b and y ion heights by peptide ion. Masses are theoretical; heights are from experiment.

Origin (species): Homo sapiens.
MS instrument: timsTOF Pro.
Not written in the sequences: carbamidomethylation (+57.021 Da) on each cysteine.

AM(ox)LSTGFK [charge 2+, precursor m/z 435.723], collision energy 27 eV
219.080:0.73 [b2] 294.181:0.69 [y2] 332.164:0.49 [b3] 351.203:0.64 [y3] 419.196:0.51 [b4] 452.250:0.27 [y4] 520.244:0.58 [b5] 539.282:0.81 [y5]
652.366:1.00 [y6] 799.402:0.62 [y7]

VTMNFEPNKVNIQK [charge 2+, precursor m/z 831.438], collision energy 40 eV
446.207:0.53 [b4] 502.298:0.50 [y4] 593.275:1.00 [b5] 601.367:0.09 [y5] 722.318:0.47 [b6] 940.557:0.18 [y8] 1069.600:0.52 [y9] 1216.668:0.39 [y10]
1387.704:0.83 [b12]

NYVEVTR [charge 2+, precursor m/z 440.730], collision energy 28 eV
276.167:0.46 [y2] 375.235:0.35 [y3] 377.182:0.54 [b3] 504.278:0.39 [y4] 603.346:1.00 [y5] 766.409:0.28 [y6]

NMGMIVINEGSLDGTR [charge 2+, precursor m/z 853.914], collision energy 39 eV
434.153:0.18 [b4] 547.237:0.85 [b5] 873.432:0.68 [b8] 948.438:0.48 [y9] 1002.475:0.72 [b9] 1059.496:0.86 [b10] 1061.522:1.00 [y10]